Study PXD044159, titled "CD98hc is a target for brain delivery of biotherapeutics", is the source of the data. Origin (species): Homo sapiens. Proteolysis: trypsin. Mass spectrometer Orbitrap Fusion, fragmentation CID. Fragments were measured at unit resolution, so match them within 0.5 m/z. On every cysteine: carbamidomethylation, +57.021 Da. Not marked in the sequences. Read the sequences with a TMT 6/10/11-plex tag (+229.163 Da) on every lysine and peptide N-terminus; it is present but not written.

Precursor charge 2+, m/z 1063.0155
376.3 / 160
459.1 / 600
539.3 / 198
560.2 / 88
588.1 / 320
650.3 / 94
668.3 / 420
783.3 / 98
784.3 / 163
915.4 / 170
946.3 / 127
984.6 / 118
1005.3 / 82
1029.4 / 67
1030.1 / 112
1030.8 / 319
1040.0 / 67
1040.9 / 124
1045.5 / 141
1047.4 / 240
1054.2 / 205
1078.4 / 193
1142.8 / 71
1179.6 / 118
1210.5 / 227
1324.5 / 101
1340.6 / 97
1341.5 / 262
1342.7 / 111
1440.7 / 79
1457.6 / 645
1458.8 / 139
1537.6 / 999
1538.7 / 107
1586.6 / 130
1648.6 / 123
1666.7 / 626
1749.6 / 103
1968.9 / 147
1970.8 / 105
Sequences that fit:
  NN[+0.9840]EPVMYTYDEYK [70%]
  N[+0.9840]NEPVMYTYDEYK [25%]
The doubt is over which residue is modified.
Neutral mass: 2124.016 Da
Assigned peaks, taking the likeliest candidate: 376.3 = y1; 459.1 = b2; 539.3 = y2; 560.2 = a3; 588.1 = b3; 650.3 = y3-H2O; 668.3 = y3; 783.3 = y4; 784.3 = b5; 915.4 = b6; 946.3 = y5; 1029.4 = y6-H2O; 1047.4 = y6; 1054.2 = parent-H2O++; 1078.4 = b7; 1179.6 = b8; 1210.5 = y7; 1324.5 = b9-H2O or y8-NH3; 1341.5 = y8; 1342.7 = y8 isotope; 1440.7 = y9; 1457.6 = b10; 1458.8 = b10 isotope; 1537.6 = y10; 1538.7 = y10 isotope; 1586.6 = b11; 1648.6 = y11-H2O; 1666.7 = y11; 1749.6 = b12